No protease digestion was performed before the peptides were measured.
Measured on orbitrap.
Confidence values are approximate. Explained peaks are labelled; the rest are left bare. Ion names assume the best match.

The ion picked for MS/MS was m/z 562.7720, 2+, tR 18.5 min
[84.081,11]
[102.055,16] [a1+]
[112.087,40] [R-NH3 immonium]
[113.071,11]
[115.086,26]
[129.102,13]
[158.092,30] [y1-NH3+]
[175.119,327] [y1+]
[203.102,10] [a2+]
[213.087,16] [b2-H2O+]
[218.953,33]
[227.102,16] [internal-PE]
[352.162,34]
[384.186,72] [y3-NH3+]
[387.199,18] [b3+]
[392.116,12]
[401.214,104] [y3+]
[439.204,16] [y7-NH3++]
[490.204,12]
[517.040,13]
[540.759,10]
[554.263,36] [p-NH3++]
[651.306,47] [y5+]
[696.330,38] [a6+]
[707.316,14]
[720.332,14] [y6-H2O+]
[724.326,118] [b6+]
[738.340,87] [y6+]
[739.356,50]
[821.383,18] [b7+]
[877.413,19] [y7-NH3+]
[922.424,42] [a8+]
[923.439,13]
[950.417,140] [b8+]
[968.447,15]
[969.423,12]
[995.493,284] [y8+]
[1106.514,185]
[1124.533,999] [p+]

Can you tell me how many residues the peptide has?
The peptide has 9 residues.

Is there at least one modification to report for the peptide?
Nope.

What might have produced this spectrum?
ETRSSYPER, 99%